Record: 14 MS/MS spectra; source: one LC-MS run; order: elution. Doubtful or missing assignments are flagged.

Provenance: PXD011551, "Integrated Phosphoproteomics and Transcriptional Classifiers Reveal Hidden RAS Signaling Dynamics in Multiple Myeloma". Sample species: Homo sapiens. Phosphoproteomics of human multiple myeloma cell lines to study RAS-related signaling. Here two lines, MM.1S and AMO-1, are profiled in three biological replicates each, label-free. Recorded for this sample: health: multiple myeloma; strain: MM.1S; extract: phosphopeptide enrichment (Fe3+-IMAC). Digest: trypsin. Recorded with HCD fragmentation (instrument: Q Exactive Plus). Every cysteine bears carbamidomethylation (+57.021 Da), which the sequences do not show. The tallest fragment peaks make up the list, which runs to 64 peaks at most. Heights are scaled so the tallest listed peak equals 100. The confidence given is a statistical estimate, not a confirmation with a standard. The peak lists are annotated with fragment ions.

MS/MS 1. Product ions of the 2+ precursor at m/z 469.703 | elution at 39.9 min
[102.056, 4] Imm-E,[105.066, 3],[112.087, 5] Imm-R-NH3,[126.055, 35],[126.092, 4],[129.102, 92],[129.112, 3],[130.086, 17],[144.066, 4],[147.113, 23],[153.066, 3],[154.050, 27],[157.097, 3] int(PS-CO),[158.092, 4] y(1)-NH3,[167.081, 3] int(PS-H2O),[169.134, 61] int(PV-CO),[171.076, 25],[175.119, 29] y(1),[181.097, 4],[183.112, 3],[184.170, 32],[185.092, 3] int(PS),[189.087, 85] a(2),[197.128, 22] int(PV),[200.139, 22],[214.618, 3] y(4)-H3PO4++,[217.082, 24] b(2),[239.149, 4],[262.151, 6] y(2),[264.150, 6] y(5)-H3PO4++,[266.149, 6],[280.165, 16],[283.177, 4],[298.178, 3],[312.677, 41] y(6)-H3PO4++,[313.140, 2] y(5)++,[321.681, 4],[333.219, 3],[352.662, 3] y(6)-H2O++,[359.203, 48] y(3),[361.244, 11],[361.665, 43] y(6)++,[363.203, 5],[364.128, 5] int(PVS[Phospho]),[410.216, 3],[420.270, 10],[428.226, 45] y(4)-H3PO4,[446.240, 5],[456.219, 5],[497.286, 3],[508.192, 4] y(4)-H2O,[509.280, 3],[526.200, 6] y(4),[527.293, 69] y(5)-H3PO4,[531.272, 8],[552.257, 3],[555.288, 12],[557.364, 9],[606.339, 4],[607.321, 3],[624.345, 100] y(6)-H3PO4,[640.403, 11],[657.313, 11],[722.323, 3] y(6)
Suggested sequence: SEPVS[Phospho]PSR
Certainty: very strong
Formula: C35H60N11O17P | Theoretical neutral mass: 937.3906 Da

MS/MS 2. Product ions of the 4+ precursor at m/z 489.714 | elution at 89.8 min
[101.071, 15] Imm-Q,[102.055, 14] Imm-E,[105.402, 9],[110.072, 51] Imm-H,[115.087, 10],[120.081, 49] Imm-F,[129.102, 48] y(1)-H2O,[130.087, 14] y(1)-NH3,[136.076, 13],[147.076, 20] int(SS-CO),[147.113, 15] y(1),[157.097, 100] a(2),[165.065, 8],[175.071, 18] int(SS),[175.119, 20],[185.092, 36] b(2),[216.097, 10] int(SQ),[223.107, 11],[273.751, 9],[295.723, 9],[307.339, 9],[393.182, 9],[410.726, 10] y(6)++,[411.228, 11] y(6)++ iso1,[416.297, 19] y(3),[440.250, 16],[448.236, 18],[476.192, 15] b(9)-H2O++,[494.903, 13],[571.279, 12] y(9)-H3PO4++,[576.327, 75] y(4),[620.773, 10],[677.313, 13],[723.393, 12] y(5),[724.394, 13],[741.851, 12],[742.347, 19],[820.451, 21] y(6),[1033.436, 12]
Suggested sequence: SPSSQETHDS[Phospho]PFCLRK
Certainty: moderate
Not ruled out: SPSS[Phospho]QETHDSPFCLRK [very weak]

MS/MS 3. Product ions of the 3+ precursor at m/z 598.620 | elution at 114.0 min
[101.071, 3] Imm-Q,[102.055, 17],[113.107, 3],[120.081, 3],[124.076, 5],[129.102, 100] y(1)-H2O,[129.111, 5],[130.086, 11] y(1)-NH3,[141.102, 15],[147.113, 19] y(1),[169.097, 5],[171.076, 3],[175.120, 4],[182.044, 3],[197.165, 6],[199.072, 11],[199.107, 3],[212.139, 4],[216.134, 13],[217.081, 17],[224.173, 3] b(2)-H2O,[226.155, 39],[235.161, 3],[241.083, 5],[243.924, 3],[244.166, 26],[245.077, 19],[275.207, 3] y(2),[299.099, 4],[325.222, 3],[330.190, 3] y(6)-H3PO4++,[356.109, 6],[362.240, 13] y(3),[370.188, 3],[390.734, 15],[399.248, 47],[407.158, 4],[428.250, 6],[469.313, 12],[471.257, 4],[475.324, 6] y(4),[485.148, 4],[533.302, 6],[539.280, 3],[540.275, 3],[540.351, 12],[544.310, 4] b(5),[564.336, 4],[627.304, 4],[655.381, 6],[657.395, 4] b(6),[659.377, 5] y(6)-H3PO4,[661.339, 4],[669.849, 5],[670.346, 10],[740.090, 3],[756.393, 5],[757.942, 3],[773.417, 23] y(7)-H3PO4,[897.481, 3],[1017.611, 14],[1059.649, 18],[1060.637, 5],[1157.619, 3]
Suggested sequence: KIQSSLS[Phospho]VNS[Phospho]DISKK
Certainty: strong
Formula: C69H126N20O31P2 | Theoretical neutral mass: 1792.8373 Da

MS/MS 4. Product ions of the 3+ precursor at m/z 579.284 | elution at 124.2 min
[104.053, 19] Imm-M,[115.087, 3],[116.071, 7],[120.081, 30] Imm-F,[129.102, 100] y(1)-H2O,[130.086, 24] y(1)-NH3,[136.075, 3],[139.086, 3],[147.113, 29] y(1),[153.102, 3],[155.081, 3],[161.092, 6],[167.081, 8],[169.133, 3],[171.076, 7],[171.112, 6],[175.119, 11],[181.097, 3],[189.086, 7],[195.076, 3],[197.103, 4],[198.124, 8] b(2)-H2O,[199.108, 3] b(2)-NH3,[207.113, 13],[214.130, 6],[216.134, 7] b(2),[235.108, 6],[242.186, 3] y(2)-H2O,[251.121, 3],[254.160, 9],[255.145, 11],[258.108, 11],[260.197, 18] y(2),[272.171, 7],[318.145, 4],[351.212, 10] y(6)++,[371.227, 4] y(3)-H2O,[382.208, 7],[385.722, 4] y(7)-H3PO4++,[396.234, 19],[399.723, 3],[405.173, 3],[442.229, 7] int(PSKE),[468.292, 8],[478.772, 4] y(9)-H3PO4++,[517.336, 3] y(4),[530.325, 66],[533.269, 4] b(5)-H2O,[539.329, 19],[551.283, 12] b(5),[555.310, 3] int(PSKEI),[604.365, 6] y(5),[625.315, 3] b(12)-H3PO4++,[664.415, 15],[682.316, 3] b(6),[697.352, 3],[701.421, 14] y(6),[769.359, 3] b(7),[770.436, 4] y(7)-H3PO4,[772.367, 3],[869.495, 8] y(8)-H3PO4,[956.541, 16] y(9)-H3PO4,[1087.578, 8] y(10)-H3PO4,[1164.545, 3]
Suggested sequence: KSTSFMSVS[Phospho]PSKEIK
Certainty: very strong
Formula: C72H123N18O27PS | Theoretical neutral mass: 1734.8263 Da

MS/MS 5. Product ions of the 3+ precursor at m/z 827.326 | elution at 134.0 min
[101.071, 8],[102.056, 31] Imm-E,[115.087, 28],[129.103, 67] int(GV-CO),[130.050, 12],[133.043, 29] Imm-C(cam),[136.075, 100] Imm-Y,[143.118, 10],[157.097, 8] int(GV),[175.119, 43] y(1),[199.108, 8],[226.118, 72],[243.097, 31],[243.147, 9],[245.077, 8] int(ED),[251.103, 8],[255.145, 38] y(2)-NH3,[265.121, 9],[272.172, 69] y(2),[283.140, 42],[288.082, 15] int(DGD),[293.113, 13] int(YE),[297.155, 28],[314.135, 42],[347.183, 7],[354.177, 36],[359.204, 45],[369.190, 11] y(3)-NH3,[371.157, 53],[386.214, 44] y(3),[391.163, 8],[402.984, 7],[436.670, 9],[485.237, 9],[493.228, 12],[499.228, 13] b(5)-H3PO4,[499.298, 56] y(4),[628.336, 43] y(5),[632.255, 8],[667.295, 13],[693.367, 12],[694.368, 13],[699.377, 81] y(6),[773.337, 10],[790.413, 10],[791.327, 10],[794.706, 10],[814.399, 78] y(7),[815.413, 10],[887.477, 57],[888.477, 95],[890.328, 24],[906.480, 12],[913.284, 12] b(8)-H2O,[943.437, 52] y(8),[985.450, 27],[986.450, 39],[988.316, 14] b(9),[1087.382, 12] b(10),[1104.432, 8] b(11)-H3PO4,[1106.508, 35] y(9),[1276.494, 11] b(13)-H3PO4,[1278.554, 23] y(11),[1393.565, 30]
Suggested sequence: GRSS[Phospho]ESSCGVDGDYEDAELNPR
Certainty: very weak
Not ruled out: GRS[Phospho]SESSCGVDGDYEDAELNPR [very weak]; GRSSES[Phospho]SCGVDGDYEDAELNPR [very weak]; GRSSESS[Phospho]CGVDGDYEDAELNPR [very weak]

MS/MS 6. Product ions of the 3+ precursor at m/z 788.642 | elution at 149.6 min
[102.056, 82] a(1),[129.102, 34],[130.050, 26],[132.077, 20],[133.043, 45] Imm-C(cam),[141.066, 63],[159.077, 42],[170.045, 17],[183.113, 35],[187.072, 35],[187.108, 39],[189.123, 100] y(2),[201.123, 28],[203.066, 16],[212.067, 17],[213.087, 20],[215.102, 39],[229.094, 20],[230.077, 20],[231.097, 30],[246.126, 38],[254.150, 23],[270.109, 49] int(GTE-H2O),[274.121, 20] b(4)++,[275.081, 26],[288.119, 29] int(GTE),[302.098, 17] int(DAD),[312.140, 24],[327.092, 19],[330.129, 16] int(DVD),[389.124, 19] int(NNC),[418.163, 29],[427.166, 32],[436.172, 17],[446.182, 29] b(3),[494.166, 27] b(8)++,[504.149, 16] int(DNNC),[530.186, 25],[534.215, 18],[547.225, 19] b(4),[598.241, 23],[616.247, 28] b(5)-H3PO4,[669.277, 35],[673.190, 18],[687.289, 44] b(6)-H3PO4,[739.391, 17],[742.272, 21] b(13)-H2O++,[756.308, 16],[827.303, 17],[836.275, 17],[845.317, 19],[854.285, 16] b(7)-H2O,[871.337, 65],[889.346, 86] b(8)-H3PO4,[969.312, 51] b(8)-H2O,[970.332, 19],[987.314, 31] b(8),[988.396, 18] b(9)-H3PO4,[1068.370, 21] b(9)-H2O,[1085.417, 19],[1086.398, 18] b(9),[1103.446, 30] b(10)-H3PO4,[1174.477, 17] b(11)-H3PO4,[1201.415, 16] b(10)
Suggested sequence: ECRTS[Phospho]ASDVDADNNCLGTEVA
Certainty: moderate
Not ruled out: ECRT[Phospho]SASDVDADNNCLGTEVA [very weak]

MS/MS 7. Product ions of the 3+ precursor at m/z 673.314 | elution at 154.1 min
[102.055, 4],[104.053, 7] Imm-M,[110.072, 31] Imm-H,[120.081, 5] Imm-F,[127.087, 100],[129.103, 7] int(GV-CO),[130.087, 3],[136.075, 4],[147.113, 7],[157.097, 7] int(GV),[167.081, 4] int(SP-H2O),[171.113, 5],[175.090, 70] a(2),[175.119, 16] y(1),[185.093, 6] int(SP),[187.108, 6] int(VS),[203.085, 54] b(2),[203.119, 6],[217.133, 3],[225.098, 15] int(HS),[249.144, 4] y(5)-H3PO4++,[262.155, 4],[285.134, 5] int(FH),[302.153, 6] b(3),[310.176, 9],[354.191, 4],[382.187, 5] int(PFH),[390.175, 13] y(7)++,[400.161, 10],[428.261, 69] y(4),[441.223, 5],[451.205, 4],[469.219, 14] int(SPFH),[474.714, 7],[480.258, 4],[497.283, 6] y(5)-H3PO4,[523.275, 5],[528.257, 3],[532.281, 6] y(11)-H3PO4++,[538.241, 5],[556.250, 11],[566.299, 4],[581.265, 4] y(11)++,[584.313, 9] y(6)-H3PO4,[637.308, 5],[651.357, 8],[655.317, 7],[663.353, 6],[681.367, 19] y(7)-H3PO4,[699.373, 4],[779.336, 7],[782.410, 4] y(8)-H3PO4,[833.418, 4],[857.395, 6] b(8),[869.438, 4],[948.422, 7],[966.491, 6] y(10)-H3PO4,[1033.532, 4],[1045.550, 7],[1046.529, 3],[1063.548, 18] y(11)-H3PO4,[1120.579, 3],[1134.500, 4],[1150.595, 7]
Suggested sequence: AMVSPFHSPPSTPSS[Phospho]PGVR
Certainty: strong
Formula: C85H133N24O29PS | Theoretical neutral mass: 2016.9129 Da

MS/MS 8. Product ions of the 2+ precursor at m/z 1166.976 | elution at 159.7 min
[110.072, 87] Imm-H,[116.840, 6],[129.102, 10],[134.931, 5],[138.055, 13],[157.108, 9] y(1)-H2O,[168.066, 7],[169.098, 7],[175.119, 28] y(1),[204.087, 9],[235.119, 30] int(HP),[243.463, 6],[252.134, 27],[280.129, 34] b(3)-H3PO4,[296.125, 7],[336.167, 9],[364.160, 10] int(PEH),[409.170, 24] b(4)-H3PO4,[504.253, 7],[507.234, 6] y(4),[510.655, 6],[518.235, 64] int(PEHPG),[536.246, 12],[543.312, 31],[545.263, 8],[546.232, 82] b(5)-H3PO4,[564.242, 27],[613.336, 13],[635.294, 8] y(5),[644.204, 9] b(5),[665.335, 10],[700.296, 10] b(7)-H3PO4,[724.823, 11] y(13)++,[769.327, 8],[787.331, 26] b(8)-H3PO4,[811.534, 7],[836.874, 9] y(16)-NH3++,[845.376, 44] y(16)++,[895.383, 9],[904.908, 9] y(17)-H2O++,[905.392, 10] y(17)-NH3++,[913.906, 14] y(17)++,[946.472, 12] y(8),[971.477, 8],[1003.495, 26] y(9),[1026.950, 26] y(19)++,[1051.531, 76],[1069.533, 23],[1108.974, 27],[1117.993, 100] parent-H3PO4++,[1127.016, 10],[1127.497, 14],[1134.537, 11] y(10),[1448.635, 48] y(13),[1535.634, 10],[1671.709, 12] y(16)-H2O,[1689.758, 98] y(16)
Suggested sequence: [Acetyl]-AS[Phospho]PEHPGSPGCMGPITQCTAR
Certainty: very strong
Formula: C91H146N29O35PS3 | Theoretical neutral mass: 2331.9436 Da

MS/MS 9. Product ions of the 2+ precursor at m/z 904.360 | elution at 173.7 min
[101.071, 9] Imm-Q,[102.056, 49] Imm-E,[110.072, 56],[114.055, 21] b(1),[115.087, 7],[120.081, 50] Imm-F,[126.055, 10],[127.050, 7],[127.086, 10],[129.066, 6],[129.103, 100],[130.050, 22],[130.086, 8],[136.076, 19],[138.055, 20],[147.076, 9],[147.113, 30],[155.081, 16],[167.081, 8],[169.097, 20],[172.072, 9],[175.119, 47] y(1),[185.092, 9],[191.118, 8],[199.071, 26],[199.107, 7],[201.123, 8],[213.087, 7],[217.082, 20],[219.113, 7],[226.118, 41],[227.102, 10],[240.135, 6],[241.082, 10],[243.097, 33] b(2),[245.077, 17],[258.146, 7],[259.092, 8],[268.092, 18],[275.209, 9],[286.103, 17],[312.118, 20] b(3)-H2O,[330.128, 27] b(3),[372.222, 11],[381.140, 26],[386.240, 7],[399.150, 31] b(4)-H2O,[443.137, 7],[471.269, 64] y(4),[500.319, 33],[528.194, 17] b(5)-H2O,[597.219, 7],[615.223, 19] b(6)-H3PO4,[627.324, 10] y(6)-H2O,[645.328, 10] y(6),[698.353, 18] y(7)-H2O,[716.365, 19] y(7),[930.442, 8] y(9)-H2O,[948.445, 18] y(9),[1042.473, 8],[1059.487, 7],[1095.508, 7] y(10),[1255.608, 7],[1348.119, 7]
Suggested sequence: [Acetyl]-AESSES[Phospho]FTMASSPAQR
Certainty: weak
Not ruled out: [Acetyl]-AESS[Phospho]ESFTMASSPAQR [weak]

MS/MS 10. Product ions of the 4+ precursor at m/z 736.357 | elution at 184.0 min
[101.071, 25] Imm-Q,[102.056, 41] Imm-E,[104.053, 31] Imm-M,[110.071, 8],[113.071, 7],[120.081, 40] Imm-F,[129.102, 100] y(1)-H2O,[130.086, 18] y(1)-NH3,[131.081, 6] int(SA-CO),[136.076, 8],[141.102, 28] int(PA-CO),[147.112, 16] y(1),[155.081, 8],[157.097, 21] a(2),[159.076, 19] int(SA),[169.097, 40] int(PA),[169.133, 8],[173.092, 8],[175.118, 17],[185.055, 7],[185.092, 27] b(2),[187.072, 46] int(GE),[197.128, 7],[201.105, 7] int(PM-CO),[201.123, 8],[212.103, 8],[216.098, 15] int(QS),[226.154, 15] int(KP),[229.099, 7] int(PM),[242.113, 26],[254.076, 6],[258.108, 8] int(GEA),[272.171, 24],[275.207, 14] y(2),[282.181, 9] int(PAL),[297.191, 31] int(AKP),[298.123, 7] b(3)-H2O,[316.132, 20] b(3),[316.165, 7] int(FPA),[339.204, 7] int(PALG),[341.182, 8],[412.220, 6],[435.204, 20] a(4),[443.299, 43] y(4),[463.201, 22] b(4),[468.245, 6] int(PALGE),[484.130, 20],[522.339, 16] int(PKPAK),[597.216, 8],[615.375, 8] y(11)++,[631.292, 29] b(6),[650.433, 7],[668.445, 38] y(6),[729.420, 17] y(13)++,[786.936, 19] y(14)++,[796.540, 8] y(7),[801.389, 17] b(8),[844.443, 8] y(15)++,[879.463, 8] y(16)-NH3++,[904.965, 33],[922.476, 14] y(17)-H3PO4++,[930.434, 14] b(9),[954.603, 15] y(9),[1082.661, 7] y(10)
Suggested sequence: SPMFPALGEAS[Phospho]SDDDLFQSAKPKPAKK
Certainty: weak
Not ruled out: SPMFPALGEASS[Phospho]DDDLFQSAKPKPAKK [weak]

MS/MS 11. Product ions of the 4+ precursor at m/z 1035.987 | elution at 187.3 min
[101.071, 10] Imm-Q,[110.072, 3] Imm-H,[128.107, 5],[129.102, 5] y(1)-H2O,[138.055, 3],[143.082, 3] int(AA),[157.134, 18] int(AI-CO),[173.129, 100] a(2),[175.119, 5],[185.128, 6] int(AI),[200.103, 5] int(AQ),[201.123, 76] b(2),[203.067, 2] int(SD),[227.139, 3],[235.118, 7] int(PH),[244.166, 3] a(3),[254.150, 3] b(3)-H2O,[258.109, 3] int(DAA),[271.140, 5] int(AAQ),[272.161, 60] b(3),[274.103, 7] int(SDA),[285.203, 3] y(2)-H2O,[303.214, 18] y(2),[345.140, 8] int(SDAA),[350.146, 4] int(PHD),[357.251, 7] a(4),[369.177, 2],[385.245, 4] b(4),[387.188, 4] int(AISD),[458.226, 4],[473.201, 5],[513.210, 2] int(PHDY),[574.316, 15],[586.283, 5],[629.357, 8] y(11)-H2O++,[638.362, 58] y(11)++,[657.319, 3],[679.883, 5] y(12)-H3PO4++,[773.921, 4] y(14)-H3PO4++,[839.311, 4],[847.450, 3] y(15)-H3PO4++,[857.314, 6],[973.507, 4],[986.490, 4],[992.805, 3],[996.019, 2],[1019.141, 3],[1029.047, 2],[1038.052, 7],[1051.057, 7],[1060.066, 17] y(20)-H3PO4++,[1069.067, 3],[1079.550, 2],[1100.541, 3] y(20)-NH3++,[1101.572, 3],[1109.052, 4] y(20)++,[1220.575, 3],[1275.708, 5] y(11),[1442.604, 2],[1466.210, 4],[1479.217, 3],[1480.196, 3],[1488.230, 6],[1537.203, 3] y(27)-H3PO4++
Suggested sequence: TVAISDAAQLPHDYCTT[Phospho]PGGTLFSTT[Phospho]PGGTRIIYDRK
Certainty: very weak
Not ruled out: TVAIS[Phospho]DAAQLPHDYCTTPGGTLFSTT[Phospho]PGGTRIIYDRK [very weak]; TVAISDAAQLPHDY[Phospho]CTTPGGTLFSTT[Phospho]PGGTRIIYDRK [very weak]; TVAISDAAQLPHDYCT[Phospho]TPGGTLFSTT[Phospho]PGGTRIIYDRK [very weak]

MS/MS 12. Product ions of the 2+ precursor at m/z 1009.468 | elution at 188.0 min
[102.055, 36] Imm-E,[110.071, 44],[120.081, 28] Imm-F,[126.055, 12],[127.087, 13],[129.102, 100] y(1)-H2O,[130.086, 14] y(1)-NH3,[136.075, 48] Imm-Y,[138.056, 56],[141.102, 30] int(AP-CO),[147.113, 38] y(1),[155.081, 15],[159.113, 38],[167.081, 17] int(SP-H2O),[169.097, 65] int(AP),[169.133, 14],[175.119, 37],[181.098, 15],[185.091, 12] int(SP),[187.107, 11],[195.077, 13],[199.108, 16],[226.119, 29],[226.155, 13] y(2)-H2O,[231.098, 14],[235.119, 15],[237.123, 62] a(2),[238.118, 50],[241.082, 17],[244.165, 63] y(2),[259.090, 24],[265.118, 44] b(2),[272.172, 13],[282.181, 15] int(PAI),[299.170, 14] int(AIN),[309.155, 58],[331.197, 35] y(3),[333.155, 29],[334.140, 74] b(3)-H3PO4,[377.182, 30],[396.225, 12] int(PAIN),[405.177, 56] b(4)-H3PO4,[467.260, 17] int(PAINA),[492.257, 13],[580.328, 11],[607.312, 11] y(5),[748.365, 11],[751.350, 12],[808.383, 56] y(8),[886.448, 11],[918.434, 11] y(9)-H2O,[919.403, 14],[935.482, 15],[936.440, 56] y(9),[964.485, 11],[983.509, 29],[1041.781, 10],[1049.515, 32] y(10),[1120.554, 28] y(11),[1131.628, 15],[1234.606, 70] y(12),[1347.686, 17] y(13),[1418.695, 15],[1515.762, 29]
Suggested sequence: TYS[Phospho]APAINAIQGGSFESPK
Certainty: very strong
Formula: C86H133N22O32P | Theoretical neutral mass: 2016.9194 Da

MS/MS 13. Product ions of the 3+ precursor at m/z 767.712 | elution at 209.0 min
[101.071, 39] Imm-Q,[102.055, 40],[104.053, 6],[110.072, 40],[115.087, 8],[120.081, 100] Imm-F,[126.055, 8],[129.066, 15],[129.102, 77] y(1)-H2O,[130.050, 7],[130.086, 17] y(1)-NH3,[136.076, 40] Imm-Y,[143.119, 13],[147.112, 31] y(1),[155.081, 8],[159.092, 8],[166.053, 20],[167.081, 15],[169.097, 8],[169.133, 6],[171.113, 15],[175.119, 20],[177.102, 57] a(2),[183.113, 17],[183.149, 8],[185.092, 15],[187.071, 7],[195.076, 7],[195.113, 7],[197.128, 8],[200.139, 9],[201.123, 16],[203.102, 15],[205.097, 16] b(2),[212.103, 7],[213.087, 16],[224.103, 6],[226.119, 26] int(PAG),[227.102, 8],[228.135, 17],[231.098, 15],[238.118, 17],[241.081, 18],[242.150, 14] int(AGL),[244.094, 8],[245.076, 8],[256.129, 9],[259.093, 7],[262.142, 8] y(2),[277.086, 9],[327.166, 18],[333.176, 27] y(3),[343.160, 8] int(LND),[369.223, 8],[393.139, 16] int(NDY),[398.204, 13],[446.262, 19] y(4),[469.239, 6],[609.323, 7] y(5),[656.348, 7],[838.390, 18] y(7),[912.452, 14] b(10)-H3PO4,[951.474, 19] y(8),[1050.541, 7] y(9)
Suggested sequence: GFGDLKS[Phospho]PAGLQVLNDYLADK
Certainty: very strong
Formula: C100H158N25O35P | Theoretical neutral mass: 2300.1090 Da

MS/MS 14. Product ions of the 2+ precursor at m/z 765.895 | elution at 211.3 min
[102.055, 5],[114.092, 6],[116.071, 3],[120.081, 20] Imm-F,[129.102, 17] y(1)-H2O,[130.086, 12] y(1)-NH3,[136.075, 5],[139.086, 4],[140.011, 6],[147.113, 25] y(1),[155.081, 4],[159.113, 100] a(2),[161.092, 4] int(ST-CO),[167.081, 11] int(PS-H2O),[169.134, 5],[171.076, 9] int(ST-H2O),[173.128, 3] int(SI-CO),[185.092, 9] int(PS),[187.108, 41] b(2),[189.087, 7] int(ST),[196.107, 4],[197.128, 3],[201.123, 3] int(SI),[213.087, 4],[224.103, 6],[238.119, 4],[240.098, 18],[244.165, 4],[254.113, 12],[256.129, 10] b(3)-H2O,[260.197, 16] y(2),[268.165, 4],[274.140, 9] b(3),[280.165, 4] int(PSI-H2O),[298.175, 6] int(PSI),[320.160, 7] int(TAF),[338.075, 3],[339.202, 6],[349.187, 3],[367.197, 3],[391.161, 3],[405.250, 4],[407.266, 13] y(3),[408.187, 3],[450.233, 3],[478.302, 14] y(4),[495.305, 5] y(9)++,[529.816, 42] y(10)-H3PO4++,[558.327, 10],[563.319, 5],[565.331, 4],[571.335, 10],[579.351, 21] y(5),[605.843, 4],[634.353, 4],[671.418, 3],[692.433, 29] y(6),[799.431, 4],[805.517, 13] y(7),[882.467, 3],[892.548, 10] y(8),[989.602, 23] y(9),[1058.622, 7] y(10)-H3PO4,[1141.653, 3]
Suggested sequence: SVSTS[Phospho]PSILTAFLK
Certainty: very strong
Formula: C66H112N15O24P | Theoretical neutral mass: 1529.7742 Da